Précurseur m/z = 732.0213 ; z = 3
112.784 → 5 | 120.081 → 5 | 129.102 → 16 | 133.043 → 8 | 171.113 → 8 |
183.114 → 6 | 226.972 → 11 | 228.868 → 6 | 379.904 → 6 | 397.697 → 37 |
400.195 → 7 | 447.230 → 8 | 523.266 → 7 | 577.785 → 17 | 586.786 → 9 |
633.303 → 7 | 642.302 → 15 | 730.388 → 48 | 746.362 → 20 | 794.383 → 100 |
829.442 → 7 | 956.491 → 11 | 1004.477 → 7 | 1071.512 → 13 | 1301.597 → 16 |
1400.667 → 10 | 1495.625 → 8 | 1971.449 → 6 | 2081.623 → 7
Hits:
  VAC[Carbamidomethyl]TRGTPLDTEVPM[Oxidation]ERVF | probable, 90%
Precursor error: -6.3 ppm; Intensity explained: 77%; Bonds covered: 7 of 18; Protein: Pyruvate carboxylase, mitochondrial (PC, P11498); Location: 814-832; Order not fixed by the main ion series: V1-A2, C3-T7, P8-L9, P14-F19
Marked peaks:
- imm(F), 120.081
- imm(C(cam)), 133.043
- b2, 171.113
- y6++, 397.697
- y7++, 447.230
- b11-H2O++, 577.785
- b11++, 586.786
- b12-H2O++, 642.302
- y6-CH4SO, 730.388
- b7, 746.362
- y6, 794.383
- b9, 956.491
- y8-H2O, 1004.477
- b10, 1071.512
- b12, 1301.597
- b13, 1400.667

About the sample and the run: The sample was prepared from Homo sapiens. Sample details: material: prefrontal cortex, sarkosyl-insoluble filament extract; clinical group: FTLD-TDP type C; extract: sarkosyl-insoluble, chymotrypsin digest; fraction: 5. Enzyme used for proteolysis: chymotrypsin. How were the spectra acquired? On Q Exactive Plus, using HCD.